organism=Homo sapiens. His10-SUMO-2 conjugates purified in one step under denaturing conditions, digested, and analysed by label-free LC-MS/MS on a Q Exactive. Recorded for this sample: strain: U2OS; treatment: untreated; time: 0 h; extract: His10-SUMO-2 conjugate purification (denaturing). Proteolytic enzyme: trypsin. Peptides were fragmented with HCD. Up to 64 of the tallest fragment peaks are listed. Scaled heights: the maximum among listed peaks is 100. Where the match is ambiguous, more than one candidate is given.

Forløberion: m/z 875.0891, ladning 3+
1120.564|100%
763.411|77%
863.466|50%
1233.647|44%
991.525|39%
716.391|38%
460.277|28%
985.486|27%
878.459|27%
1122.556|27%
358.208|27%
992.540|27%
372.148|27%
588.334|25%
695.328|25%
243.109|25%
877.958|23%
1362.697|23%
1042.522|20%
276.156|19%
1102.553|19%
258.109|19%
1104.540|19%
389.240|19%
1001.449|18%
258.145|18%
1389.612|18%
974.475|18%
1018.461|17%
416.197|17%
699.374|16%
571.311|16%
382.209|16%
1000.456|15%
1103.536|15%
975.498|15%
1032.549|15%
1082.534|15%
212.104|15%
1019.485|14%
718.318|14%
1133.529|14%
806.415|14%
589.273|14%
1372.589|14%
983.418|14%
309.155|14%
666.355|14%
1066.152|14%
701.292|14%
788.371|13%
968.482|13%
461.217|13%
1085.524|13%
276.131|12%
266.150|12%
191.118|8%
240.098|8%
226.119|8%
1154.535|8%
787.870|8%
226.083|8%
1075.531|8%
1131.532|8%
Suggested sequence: AFQNQENSVNQEIEQFQQAIEK at M+1 90%
Formula: C112H172N32O41 | Calculated monoisotopic mass: 2621.2358 Da | Bonds covered: 14 of 21 | Source protein: Structural maintenance of chromosomes protein 6 (SMC6, Q96SB8) | Position in protein: 419-440 | Precursor neutral mass: 2622.245 Da (M+1 peak) | Order not shown by the fragments: A1-N4, N7-V9, N10-Q11, E21-K22
Peak annotations:
1120.564|100% (y9)
763.411|77% (?)
863.466|50% (y7)
1233.647|44% (y10)
991.525|39% (y8)
716.391|38% (y6)
460.277|28% (y4)
985.486|27% (?)
878.459|27% (?)
1122.556|27% (?)
358.208|27% (?)
992.540|27% (?)
372.148|27% (?)
588.334|25% (y5)
695.328|25% (?)
243.109|25% (internal QN)
877.958|23% (?)
1362.697|23% (y11)
1042.522|20% (?)
276.156|19% (y2)
1102.553|19% (y9-H2O)
258.109|19% (internal QE)
1104.540|19% (y9-NH3 iso1)
389.240|19% (y3)
1001.449|18% (?)
258.145|18% (y2-H2O)
1389.612|18% (b12)
974.475|18% (?)
1018.461|17% (b9)
416.197|17% (?)
699.374|16% (y6-NH3)
571.311|16% (y5-NH3)
382.209|16% (?)
1000.456|15% (b9-H2O)
1103.536|15% (y9-NH3)
975.498|15% (?)
1032.549|15% (?)
1082.534|15% (?)
212.104|15% (?)
1019.485|14% (?)
718.318|14% (b6)
1133.529|14% (?)
806.415|14% (?)
589.273|14% (b5)
1372.589|14% (b12-NH3)
983.418|14% (?)
309.155|14% (?)
666.355|14% (?)
1066.152|14% (?)
701.292|14% (b6-NH3)
788.371|13% (?)
968.482|13% (?)
461.217|13% (b4)
1085.524|13% (?)
276.131|12% (?)
266.150|12% (?)
191.118|8% (a2)
240.098|8% (internal QE-H2O)
226.119|8% (?)
1154.535|8% (?)
787.870|8% (?)
226.083|8% (?)
1075.531|8% (?)
1131.532|8% (?)